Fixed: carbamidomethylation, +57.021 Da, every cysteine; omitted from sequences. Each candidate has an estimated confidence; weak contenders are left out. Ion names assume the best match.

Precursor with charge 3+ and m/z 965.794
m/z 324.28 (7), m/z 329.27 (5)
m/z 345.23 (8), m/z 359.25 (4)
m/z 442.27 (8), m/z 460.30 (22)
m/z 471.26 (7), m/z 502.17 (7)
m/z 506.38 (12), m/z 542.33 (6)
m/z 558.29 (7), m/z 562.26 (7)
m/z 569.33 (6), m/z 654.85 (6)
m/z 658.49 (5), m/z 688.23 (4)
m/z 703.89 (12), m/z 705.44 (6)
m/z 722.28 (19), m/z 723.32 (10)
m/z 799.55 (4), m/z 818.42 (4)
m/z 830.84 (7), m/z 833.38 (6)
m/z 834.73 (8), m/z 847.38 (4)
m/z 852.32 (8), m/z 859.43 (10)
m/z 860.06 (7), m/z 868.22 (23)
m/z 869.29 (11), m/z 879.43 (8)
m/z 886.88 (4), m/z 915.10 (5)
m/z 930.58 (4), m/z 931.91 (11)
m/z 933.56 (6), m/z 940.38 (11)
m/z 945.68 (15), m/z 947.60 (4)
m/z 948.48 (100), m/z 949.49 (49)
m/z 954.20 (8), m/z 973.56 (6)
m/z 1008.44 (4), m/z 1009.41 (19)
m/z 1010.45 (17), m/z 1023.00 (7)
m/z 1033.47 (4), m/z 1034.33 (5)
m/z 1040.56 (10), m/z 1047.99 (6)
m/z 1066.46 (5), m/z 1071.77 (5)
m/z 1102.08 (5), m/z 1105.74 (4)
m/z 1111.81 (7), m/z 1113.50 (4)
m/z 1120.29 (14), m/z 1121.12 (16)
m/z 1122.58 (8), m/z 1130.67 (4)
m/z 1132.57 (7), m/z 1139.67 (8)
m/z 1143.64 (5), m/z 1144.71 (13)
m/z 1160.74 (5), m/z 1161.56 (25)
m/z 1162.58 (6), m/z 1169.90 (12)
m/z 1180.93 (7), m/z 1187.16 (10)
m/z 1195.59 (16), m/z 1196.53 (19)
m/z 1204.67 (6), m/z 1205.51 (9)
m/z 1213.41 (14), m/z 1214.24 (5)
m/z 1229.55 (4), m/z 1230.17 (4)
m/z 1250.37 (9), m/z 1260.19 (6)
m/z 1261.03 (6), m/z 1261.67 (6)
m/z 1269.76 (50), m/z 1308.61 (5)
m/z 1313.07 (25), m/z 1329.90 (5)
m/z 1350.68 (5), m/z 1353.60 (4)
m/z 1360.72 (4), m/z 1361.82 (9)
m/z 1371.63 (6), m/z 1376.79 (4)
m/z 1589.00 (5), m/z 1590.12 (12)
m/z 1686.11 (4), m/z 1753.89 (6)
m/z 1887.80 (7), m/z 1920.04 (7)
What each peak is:
| m/z | ion |
|---|---|
| 359.25 | y3 |
| 506.38 | y4 |
| 1009.41 | y8 |
| 1122.58 | y9 |
| 1250.37 | y11 |
| 703.89 | y13(2+) |
| 868.22 | y16(2+) |
| 931.91 | y17(2+) |
| 1120.29 | y20(2+) |
| 1169.90 | y21(2+) |
| 1213.41 | y22(2+) |
| 1269.76 | y23(2+) |
| 471.26 | b4 |
| 558.29 | b5 |
| 1033.47 | b9 |
| 1161.56 | b10 |
| 852.32 | b16(2+) |
| 1195.59 | b22(2+) |
| 1313.07 | b24(2+) |
| 1162.58 | b10 M+1 |
Sequence: DLELSVCDTQPACVGGALNEFIFSPR
Probability correct: 99%
PTMs: only the fixed ones
Molecular formula: C125H195N33O42S2
Intensity explained: 29%
Observed mass: 2894.360 Da
Order not shown by the fragments: D1-E3, C7-T9, P11-C13, V14-G15, N19-I22, P25-R26

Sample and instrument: This one is from Acanthamoeba castellanii. EVs isolated from cell-free PYG culture medium by centrifugation and exosome isolation reagent; 10 µg protein reduced, alkylated, trypsin digested in solution, desalted; nanoLC-LTQ-Orbitrap, CID, label-free. Proteolysis: trypsin. Fragmentation: CID; instrument: LTQ Orbitrap. MS2 resolution: low (0.5 m/z tolerance).